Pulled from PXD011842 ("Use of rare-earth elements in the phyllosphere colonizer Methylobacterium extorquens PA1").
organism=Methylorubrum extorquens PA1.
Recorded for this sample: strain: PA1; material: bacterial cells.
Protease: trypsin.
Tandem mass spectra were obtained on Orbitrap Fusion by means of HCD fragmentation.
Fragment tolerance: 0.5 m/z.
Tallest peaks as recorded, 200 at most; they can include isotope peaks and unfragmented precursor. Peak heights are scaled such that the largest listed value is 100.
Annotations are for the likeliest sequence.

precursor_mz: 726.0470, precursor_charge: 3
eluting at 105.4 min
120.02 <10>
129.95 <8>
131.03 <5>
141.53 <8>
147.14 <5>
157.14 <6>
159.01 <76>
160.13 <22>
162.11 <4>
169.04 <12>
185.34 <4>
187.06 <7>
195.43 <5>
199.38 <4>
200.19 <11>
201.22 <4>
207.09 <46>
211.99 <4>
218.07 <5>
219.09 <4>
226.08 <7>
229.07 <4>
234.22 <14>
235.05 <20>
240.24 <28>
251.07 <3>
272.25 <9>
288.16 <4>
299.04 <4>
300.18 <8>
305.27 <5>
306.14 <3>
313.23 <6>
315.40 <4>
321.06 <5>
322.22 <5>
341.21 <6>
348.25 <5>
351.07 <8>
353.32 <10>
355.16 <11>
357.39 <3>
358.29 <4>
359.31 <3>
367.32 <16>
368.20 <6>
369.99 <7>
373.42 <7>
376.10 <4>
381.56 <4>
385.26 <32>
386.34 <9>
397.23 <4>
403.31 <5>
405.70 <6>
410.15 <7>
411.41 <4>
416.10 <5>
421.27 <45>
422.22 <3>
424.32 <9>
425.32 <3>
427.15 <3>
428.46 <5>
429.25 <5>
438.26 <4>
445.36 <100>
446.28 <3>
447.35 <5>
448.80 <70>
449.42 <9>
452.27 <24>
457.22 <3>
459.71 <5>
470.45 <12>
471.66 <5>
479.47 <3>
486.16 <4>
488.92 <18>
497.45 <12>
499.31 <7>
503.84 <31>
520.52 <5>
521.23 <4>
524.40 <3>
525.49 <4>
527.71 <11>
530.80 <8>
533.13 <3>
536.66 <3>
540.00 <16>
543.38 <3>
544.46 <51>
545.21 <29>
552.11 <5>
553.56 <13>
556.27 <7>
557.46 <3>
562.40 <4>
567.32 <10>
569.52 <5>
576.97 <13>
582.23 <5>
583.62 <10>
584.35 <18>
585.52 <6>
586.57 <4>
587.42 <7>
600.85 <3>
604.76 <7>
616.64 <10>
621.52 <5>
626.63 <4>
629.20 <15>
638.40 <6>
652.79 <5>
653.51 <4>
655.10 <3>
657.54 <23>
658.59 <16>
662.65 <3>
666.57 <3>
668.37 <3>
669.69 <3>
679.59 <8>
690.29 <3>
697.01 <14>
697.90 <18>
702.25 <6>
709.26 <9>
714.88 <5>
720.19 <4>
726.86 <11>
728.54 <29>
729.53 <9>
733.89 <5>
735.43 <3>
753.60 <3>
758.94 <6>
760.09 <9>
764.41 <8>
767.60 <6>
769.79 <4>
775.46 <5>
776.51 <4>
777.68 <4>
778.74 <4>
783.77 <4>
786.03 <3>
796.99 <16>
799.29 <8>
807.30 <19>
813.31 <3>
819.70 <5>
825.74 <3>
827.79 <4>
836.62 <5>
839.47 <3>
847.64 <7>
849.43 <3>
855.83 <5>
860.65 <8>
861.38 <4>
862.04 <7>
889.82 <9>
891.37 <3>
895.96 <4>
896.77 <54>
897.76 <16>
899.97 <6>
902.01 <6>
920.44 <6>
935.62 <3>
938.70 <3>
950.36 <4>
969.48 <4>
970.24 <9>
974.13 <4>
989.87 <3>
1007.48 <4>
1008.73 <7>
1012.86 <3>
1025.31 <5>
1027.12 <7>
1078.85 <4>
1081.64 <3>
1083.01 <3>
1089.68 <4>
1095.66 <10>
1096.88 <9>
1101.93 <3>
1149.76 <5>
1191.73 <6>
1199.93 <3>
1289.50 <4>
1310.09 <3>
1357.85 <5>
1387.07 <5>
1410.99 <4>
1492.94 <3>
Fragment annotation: 147.14: y1+; 234.22: y2+; 348.25: y3+; 445.36: y4+; 544.46: y5+; 657.54: y6+; 728.54: y7+; 896.77: y9+; 448.80: y9++; 1095.66: y11+; 697.90: y13++; 796.99: y15++; 421.27: b3+; 584.35: b4+; 1081.64: b8+; 576.97: b9++; 503.84: y10-H2O++; 403.31: b3-H2O+; 764.41: b6-H2O+; 207.09: a2+; 159.01: immonium W; 422.22: b3+ isotope; 446.28: y4+ isotope; 585.52: b4+ isotope; 729.53: y7+ isotope; 897.76: y9+ isotope
Candidate peptides:
* SFWYPTWLAQPAALVPNSK (confidence 0.99)
Formula: C106H150N24O26
Calculated mass: 2175.1153 Da
Mass error: +1.8 ppm
Cleavages seen: 13 of 18
Taxon: Methylorubrum extorquens
Observed mass: 2175.119 Da